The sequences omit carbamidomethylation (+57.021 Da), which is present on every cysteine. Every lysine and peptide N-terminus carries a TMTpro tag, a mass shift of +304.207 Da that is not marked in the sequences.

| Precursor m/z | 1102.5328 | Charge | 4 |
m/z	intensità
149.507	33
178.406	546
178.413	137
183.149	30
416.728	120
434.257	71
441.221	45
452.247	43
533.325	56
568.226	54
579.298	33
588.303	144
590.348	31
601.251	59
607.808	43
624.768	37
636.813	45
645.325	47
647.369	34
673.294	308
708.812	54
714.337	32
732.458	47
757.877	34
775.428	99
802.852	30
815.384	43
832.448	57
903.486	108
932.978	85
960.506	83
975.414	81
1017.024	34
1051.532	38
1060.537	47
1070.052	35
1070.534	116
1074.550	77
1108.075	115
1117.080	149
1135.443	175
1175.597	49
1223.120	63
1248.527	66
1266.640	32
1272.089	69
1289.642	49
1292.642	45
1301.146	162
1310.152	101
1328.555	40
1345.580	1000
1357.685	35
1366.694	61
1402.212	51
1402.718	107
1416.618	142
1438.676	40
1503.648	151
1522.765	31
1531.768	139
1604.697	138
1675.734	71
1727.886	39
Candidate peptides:
1) EVGGQGAGNTGGLEPVHPASLPDSSLATSAPLCCTLCHER [very strong]
Mods: only the fixed ones
Molecular formula: C177[13C]7H297N53[15N]2O64S3
Precursor mass error: +0.2 ppm
Matched intensity: 76%
Bond coverage: 33 of 39
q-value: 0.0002
Source protein: Interferon regulatory factor 2-binding protein 2 (IRF2BP2, Q7Z5L9)
Residues: 473-512
Protein's organism: Homo sapiens
Measured neutral mass: 4406.102 Da
Peak annotations: 441.22 [y3]; 601.25 [y4]; 714.34 [y5]; 815.38 [y6]; 975.41 [y7]; 1135.44 [y8]; 568.23 [y8²⁺]; 1248.53 [y9]; 624.77 [y9²⁺]; 1345.58 [y10]; 673.29 [y10²⁺]; 1416.62 [y11]; 708.81 [y11²⁺]; 1503.65 [y12]; 1604.70 [y13]; 802.85 [y13²⁺]; 1675.73 [y14]; 1272.09 [y23²⁺]; 1438.68 [y26²⁺]; 434.26 [b1]; 533.33 [b2]; 590.35 [b3]; 647.37 [b4]; 775.43 [b5]; 832.45 [b6]; 903.49 [b7]; 960.51 [b8]; 1074.55 [b9]; 1175.60 [b10]; 1289.64 [b12]; 1402.72 [b13]; 1531.77 [b14]; 1727.89 [b16]; 932.98 [b17²⁺]; 1017.02 [b19²⁺]; 1060.54 [b20²⁺]; 1117.08 [b21²⁺]; 1223.12 [b23²⁺]; 1266.64 [b24²⁺]; 1310.15 [b25²⁺]; 1366.69 [b26²⁺]; 1402.21 [b27²⁺]; 1328.56 [y10-NH3]; 1051.53 [b20-H2O²⁺]; 1108.08 [b21-H2O²⁺]; 1301.15 [b25-H2O²⁺]; 1357.69 [b26-H2O²⁺]; 1522.77 [b30-H2O²⁺]

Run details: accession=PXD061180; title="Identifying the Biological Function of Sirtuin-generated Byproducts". The biological material was derived from Homo sapiens. Sample details: strain: HCT116; material: cell lysate; extract: soluble fraction after 48-58 °C heat gradient; multiplexed treatments: water control, O-acetyl-ADP-ribose, ADP-ribose, nicotinamide, NAD, AMP (1 mM each). Protease for the digest: trypsin. Fragmentation: HCD; instrument: Orbitrap Fusion Lumos.